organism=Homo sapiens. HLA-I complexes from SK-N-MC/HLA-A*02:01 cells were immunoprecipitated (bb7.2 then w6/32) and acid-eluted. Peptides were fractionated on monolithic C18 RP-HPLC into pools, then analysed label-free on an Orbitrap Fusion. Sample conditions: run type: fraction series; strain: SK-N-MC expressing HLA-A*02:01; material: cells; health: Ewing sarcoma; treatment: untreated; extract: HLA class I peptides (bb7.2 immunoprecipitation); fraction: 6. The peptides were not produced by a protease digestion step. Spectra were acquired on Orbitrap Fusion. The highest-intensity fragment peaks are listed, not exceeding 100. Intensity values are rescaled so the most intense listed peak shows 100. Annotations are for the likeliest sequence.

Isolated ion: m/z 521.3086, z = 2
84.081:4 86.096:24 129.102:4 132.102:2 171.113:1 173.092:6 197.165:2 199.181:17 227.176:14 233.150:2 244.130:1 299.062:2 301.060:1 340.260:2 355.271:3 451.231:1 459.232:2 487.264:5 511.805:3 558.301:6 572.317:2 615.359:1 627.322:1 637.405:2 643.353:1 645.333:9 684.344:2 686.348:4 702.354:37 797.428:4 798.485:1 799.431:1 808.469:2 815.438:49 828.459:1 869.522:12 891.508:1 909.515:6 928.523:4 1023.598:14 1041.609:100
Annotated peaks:
* 173.092 = y2 +PG
* 244.130 = y3 +A
* 487.264 = y5 +SR
* 558.301 = y6 +A
* 645.333 = y7 +S
* 702.354 = y8 +G
* 815.438 = y9 +L
* 928.523 = y10 +L
* 227.176 = b2 +LL
* 340.260 = b3 +L
* 798.485 = b8
* 869.522 = b9 +A
* 627.322 = y7-H2O
* 684.344 = y8-H2O
* 797.428 = y9-H2O
* 199.181 = a2
* 1041.609 = p
* 171.113 = internal LG
* 86.096 = immonium L/I
Potential peptides:
  LLLGSASRAPG 99%
Precursor mass error: +4.6 ppm; Cleavages seen: 8 of 10; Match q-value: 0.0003; Protein: Protein FAM171A2 (FAM171A2, A8MVW0); Position in protein: 19-29; Observed mass: 1040.603 Da; Order taken from the database: S7-R8, P10-G11
Likely interfering peptide: KILGPQGNTI/2 at m/z 520.81, with y1 132.102, y2 233.150, b3 355.271, b6 637.405, y7 686.348, y8 799.431, b8 808.469, b9 909.515